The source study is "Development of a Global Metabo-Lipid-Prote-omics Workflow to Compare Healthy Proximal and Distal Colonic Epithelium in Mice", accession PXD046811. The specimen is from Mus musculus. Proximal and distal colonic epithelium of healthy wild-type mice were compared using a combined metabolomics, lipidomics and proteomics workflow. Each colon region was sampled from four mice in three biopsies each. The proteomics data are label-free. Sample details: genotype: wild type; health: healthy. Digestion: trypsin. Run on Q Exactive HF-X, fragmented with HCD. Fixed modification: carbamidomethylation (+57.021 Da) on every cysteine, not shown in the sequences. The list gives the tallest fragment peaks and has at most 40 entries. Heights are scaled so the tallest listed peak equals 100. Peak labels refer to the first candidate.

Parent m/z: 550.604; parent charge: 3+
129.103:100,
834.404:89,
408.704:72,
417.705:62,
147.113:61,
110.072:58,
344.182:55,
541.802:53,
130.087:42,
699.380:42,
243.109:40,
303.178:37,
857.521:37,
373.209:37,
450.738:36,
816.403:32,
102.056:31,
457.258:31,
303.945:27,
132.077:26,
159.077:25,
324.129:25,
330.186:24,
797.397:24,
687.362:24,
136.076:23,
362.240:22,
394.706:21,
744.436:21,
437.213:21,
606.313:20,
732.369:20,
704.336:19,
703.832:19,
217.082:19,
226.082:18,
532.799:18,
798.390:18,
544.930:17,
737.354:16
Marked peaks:
| m/z | ion |
|---|---|
| 147.113 | y1 +K |
| 362.240 | y3 +SK |
| 606.313 | y5 +ED |
| 737.354 | y6 +M |
| 834.404 | y7 +P |
| 417.705 | y7^2 |
| 732.369 | y12^2 |
| 324.129 | b3 +GEH |
| 437.213 | b4 +L |
| 687.362 | b6 +LH |
| 344.182 | b6^2 |
| 816.403 | b7 +E |
| 408.704 | b7^2 |
| 129.103 | y1-H2O |
| 130.087 | y1-NH3 |
| 798.390 | b7-H2O |
| 159.077 | a2 |
| 544.930 | p-NH3^3 |
| 102.056 | immonium E |
| 110.072 | immonium H |
Best hit: GEHLLHEPMEDSKK
Confidence in the match: 99%
PTMs: none
Molecular formula: C70H112N20O24S
Backbone bonds with an ion: 9 of 13
Source protein: Utrophin (Utrn, E9Q6R7)
Residues: 1816-1829
Observed mass: 1648.790 Da
Order taken from the database: G1-E2, L5-H6, E10-D11, S12-K13